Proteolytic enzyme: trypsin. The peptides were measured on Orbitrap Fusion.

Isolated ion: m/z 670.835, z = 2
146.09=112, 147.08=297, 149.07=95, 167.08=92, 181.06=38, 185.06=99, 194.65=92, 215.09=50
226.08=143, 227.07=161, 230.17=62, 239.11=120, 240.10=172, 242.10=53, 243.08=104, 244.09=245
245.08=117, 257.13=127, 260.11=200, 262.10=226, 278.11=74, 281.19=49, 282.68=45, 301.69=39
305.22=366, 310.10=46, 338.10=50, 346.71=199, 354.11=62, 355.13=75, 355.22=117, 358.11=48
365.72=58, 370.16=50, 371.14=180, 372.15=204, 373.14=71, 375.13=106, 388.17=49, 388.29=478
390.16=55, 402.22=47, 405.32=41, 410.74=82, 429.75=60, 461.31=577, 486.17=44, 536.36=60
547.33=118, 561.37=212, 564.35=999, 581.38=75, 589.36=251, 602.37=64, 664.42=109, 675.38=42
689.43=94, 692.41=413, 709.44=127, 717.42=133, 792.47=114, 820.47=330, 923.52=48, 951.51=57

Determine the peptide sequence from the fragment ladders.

The precursor at m/z 670.835 with charge 2+ has a neutral mass of 1339.655 Da.

Stepping through the y ions from the C-terminus, beginning from water plus a proton (19.018):
y1 147.08: +128.06 = Q
y2 262.10: +115.02 = D
y3 390.16: +128.06 = Q
MH+ - last y ion: 950.50 = a stretch that the mass alone does not identify

b ions read from the N-terminal end; the starting point is a proton (1.007):
b2 564.35: +563.34 = a gap (could be K(+304.21) + M, in either order)
b3 692.41: +128.06 = Q
b4 820.47: +128.06 = Q
b5 951.51: +131.04 = M
End of the b ladder to MH+ - H2O: 371.14 = a stretch that the mass alone does not identify

From these steps alone: {563.34}QQMQDQ.

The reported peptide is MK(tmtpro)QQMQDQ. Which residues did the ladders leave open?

- MK(tmtpro): calculated 563.343, observed 563.34
Total: 1339.655 Da calculated, 1339.655 Da from the precursor.

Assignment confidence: firm
Ions assigned: 147.08 -> y1, 244.09 -> y2-H2O, 245.08 -> y2-NH3, 262.10 -> y2, 305.22 -> intact tag, 372.15 -> y3-H2O, 373.14 -> y3-NH3, 375.13 -> internal MQD, 388.17 -> internal QQM, 390.16 -> y3, 402.22 -> b4-NH3²⁺, 410.74 -> b4²⁺, 536.36 -> a2, 547.33 -> b2-NH3, 564.35 -> b2, 664.42 -> a3, 675.38 -> b3-NH3, 689.43 -> internal K(tmtpro)QQ, 692.41 -> b3, 792.47 -> a4, 820.47 -> b4, 923.52 -> a5, 951.51 -> b5